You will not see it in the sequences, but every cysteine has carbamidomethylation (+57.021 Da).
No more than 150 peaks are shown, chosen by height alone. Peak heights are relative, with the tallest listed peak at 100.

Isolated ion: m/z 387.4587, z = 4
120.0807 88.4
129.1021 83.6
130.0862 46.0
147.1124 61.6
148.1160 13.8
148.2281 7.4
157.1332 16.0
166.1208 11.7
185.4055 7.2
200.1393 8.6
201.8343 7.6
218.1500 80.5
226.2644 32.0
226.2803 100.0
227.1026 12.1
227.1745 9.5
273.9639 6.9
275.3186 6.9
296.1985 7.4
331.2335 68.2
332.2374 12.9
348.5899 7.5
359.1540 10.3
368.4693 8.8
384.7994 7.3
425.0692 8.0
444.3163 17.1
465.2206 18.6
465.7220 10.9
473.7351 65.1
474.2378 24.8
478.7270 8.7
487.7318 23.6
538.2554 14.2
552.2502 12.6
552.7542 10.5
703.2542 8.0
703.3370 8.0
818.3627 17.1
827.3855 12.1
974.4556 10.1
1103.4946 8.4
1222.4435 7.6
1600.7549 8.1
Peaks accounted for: y1 +K = 147.1124, y2 +A = 218.1500, y3 +L = 331.2335, y3 2+ = 166.1208, y4 +I = 444.3163, b3 +KDD = 359.1540, b8 = 827.3855, b9 +F = 974.4556, b9 2+ = 487.7318, b10 +E = 1103.4946, b10 2+ = 552.2502, y1-H2O = 129.1021, y1-NH3 = 130.0862, y2-H2O = 200.1393, b2-NH3 = 227.1026, b9-H2O 2+ = 478.7270, int IL = 227.1745, F immonium = 120.0807, y1 M+1 = 148.1160, y3 M+1 = 332.2374, b10 2+ M+1 = 552.7542
Leading candidate: KDDKPEGGFEILAK
Probability: 99%
Lower-ranked matches: none
Monoisotopic mass: 1545.8039 Da
Precursor error: +1.2 ppm
Explained intensity: 60%
Bonds covered: 7 of 13
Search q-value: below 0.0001
Protein: isoleucine--tRNA ligase (CHLRE_16g651750v5, A8J9F3)
Location: 283-296
Measured neutral mass: 1545.806 Da

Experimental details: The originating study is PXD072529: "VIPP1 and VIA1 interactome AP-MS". Species in the dataset: Synechocystis sp. PCC 6803 and Chlamydomonas reinhardtii. Protease for the digest: trypsin. Ion dissociation was performed by HCD.